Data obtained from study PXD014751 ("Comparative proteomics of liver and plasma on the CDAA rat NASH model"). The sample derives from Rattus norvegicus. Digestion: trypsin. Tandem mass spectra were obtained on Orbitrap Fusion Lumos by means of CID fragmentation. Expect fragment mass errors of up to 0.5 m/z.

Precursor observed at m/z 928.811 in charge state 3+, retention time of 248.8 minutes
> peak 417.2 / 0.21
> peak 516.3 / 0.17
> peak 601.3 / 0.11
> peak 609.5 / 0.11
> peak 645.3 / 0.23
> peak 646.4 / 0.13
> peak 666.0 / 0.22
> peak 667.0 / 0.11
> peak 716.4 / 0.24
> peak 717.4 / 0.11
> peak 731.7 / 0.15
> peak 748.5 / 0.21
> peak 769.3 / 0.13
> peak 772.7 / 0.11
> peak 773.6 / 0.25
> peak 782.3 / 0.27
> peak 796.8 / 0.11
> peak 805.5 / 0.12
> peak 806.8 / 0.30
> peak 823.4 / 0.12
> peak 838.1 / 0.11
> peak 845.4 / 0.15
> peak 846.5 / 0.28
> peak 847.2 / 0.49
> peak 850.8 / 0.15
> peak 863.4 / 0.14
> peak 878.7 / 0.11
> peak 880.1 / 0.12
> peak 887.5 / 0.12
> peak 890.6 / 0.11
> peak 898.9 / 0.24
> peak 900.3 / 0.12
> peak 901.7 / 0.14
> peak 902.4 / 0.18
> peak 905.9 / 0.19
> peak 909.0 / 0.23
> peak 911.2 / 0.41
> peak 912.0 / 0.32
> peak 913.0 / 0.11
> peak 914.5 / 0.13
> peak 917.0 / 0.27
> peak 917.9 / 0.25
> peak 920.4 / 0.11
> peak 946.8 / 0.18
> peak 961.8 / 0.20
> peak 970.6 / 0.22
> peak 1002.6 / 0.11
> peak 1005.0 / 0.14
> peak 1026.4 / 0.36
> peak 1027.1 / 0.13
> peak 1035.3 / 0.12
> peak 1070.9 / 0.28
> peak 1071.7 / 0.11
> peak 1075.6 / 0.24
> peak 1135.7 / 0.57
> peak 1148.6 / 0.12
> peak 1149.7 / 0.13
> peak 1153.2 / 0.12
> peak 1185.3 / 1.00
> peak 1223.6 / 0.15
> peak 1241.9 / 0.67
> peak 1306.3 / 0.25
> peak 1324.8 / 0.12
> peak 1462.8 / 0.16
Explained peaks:
417.2	y3 +LER
516.3	y4 +V
645.3	y5 +E
716.4	y6 +A
845.4	y7 +E
1075.6	y9 +ET
601.3	b3 +[TMT6plex]-EEI
748.5	b4 +F
805.5	b5 +G
902.4	b6 +P
1148.6	b8 +VM[Oxidation]
731.7	b11++ +SIL
782.3	b12++ +T
970.6	b15++ +FET
1035.3	b16++ +E
1070.9	b17++ +A
846.5	b13-H2O++
911.2	b14-H2O++
1026.4	b16-H2O++
717.4	y6 isotope
Best candidate: [TMT6plex]-EEIFGPVM[Oxidation]SILTFETEAEVLER 0.90
Elemental formula: C122[13C]4H199N26[15N]O41S; Matched intensity: 31%; Backbone bonds with an ion: 13 of 21; Measured neutral mass: 2783.411 Da